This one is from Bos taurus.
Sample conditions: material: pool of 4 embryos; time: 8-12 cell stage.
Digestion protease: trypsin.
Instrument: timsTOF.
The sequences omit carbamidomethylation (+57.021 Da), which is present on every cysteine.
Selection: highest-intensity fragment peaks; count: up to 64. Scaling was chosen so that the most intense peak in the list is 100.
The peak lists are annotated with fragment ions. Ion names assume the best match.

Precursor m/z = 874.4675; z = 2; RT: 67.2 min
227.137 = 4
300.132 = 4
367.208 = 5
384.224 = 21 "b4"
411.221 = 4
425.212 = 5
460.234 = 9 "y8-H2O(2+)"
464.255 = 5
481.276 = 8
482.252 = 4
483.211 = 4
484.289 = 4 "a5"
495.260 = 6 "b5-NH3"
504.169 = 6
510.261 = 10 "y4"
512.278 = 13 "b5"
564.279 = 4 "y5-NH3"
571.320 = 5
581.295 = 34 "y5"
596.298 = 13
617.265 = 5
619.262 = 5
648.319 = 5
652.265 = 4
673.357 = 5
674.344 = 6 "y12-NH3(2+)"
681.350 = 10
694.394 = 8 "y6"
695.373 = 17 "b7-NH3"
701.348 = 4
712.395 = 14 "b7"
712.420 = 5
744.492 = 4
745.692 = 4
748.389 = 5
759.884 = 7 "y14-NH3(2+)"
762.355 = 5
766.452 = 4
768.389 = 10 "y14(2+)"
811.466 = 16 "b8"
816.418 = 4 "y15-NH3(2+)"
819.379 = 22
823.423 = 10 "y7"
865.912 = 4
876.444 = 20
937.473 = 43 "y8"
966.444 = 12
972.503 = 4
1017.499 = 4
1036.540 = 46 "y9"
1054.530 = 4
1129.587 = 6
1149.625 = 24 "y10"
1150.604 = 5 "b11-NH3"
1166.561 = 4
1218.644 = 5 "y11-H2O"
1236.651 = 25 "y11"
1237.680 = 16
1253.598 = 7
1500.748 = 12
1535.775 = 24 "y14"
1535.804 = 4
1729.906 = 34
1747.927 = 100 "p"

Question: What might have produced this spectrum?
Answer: VIGNQSLVNELAYTAR, 0.99

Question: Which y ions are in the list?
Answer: y4, y5, y6, y7, y8, y9, y10, y11 and y14.